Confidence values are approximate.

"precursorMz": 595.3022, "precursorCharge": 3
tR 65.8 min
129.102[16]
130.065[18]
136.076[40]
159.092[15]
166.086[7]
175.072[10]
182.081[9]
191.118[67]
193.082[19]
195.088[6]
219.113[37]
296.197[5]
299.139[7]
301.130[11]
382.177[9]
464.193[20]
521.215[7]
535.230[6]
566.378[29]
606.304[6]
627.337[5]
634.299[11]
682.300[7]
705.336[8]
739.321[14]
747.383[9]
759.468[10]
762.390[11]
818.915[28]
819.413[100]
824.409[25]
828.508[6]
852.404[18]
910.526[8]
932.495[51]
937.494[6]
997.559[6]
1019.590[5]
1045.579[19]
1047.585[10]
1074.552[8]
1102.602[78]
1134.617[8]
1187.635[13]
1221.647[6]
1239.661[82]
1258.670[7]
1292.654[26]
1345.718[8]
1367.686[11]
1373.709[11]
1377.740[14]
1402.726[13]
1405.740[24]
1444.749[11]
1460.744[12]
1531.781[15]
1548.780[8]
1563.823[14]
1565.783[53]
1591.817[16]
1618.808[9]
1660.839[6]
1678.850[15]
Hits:
  FAYYHGLLGNRLWSS (prob. 0.99)
Mods: none
Mass error: +0.3 ppm
Explained intensity: 75%
Bonds covered: 13 of 14
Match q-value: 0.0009
Protein: Lysosomal protective protein (CTSA, P10619)
Location: 221-235
Order taken from the database: N10-R11
Peak identities:
y2 +SS: 193.08
y6: 762.39
y7 +G: 819.41
y8 +L: 932.50
y9 +L: 1045.58
y10 +G: 1102.60
y11 +H: 1239.66
y12 +Y: 1402.73
y13 +Y: 1565.78
y14²⁺ +A: 818.92
b2 +FA: 219.11
b3 +Y: 382.18
b5 +YH: 682.30
b6 +G: 739.32
b7 +L: 852.40
b11: 1292.65
b12 +L: 1405.74
b13 +W: 1591.82
b14 +S: 1678.85
y2-H2O: 175.07
y11-H2O: 1221.65
y14-H2O: 1618.81
b14-H2O: 1660.84
a2: 191.12
a7: 824.41
a12: 1377.74
a13: 1563.82
internal HG: 195.09
internal YH: 301.13
internal YYH: 464.19
internal YYHG: 521.22
internal AYYH: 535.23
Imm-Y: 136.08
Imm-W: 159.09

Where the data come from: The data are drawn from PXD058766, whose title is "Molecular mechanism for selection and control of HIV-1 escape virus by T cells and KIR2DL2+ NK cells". Species in the dataset: Homo sapiens and Human immunodeficiency virus 1. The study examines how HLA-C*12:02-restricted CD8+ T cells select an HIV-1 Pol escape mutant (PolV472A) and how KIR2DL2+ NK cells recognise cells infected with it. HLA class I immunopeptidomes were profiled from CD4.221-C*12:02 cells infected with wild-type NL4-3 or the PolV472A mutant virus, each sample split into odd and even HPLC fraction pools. Experimental condition: strain: CD4.221-C*12:02; material: B lymphoblastoid cells; treatment: HIV-1 NL4-3 PolV472A infection; genotype: virus Pol V472A mutant; time: 3 days post infection; extract: HLA class I peptides (W6/32 immunoprecipitation); fraction: even fraction pool. The experiment did not involve protease digestion of the sample. Spectra were acquired on Q Exactive HF.